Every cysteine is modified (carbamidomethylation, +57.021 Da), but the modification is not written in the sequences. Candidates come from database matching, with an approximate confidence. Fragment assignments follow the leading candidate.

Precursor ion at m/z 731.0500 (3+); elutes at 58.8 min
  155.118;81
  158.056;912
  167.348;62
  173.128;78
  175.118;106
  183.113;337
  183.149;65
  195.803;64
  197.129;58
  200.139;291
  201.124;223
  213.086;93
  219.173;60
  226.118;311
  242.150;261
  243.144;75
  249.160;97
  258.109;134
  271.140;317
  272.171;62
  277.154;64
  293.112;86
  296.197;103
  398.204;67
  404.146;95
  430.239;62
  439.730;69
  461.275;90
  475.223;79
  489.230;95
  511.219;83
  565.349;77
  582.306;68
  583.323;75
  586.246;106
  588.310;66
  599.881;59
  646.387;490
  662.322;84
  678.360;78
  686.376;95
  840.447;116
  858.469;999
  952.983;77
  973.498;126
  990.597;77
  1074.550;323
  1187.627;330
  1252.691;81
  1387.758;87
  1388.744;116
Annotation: b1 = 158.056 | int. LS-CO = 173.128 | int. LS-H2O = 183.113 | int. LS = 201.124 | int. DP = 213.086 | int. IQ = 242.150 | a2 = 243.144 | int. YL-CO = 249.160 | int. QE = 258.109 | b2 = 271.140 | int. YL = 277.154 | int. EY = 293.112 | int. PDGK = 398.204 | y4 = 461.275 | b4-NH3 = 511.219 | int. PDGKGK = 583.323 | y6 = 646.387 | y8-H2O = 840.447 | y8 = 858.469 | y9 = 973.498 | y10 = 1074.550 | y11 = 1187.627 | y13 = 1387.758
Shortlist:
* (+43.01)-NIQEYLSILTDPDGKGKEK, confident, 99%
Mods: carbamylation on the N-terminus
Elemental formula: C95H155N25O34
Mass error: +5.2 ppm
Matched intensity: 67%
Bond coverage: 9 of 18
Protein match: Apolipoprotein B-100 (APOB, P04114)
Location: 4447-4465
Species: Homo sapiens
Observed mass: 2190.128 Da
Order not shown by the fragments: Q3-L6, S7-I8, P12-D13, G14-K15, G16-K19

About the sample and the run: Sample organism: Homo sapiens. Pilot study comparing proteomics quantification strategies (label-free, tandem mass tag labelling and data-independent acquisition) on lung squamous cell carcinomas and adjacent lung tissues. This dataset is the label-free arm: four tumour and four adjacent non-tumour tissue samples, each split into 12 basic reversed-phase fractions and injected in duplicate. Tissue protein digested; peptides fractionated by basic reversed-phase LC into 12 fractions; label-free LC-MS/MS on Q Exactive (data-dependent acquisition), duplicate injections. Recorded for this sample: material: lung tissue; clinical group: adjacent non-tumor lung; method: label-free LC-MS/MS, Q Exactive, basic reversed-phase fractionation; fraction: bRPLC fraction 12. Digestion was done with trypsin. Method used for fragmentation: HCD.